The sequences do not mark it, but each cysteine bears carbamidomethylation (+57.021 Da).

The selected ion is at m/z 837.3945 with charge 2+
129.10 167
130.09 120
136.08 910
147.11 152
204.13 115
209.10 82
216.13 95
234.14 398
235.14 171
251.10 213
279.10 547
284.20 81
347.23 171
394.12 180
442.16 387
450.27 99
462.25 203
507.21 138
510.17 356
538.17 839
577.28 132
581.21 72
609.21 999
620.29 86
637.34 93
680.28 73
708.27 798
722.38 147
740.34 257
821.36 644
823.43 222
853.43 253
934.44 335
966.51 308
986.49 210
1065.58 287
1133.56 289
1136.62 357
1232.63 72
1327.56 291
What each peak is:
147.11  y1+ +K
204.13  y2+ +G
450.27  y4+ +FV
722.38  y7+ +GNT
823.43  y8+ +T
986.49  y9+ +Y
1133.56  y10+ +F
1232.63  y11+ +V
279.10  b2+ +YD
442.16  b3+ +Y
129.10  y1-H2O+
130.09  y1-NH3+
251.10  a2+
136.08  imm. Y
Proposed peptide: YDYVFYTGNTFVGK (prob. 99%)
Elemental formula: C81H108N16O23 | Precursor mass error: -1.7 ppm | Intensity explained: 32% | Cleavages seen: 9 of 13 | Neutral mass: 1672.774 Da | Stretches of unproven order: Y1-D2, G8-T10, F11-V12

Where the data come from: Organism: Mytilus edulis. Conditions of this sample: material: digestive gland mitochondria; extract: phosphoprotein enrichment; treatment: hypoxia-reoxygenation (10 min anoxia, 15 min reoxygenation). Proteins were cut into peptides with trypsin. Source instrument: Q Exactive.